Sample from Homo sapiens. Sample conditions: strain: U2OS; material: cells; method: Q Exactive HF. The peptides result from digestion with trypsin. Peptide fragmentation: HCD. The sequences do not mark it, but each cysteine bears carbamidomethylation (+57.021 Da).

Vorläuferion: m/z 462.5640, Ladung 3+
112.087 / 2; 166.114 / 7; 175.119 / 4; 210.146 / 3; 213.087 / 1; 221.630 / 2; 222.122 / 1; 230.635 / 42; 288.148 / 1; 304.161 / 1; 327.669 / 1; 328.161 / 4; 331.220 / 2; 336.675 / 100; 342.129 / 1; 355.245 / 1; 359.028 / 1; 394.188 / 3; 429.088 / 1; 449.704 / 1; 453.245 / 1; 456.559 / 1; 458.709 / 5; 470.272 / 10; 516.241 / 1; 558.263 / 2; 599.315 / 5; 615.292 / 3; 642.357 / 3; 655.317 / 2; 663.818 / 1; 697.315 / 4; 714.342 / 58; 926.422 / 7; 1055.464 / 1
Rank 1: RVVDEDPDERR
Confidence: very strong
Precursor error: +0.5 ppm | Share of listed intensity explained: 96% | Bonds covered: 9 of 10 | Measured neutral mass: 1384.670 Da | Stretches of unproven order: none
Interpreted peaks:
immonium R-NH3: 112.09
y2(2+): 166.11
y1: 175.12
DP internal: 213.09
y3-H2O(2+): 221.63
y3-NH3(2+): 222.12
y3(2+): 230.64
y4(2+): 288.15
y5-H2O(2+): 327.67
y5-NH3(2+): 328.16
y2: 331.22
y5(2+): 336.68
EDP internal: 342.13
b3: 355.25
y6(2+): 394.19
y7-H2O(2+): 449.70
b4-NH3: 453.25
precursor-H2O(3+): 456.56
y7(2+): 458.71
b4: 470.27
y4-NH3: 558.26
b5: 599.32
y10(2+): 615.29
y5-NH3: 655.32
b6-NH3: 697.32
b6: 714.34
b8: 926.42
b9: 1055.46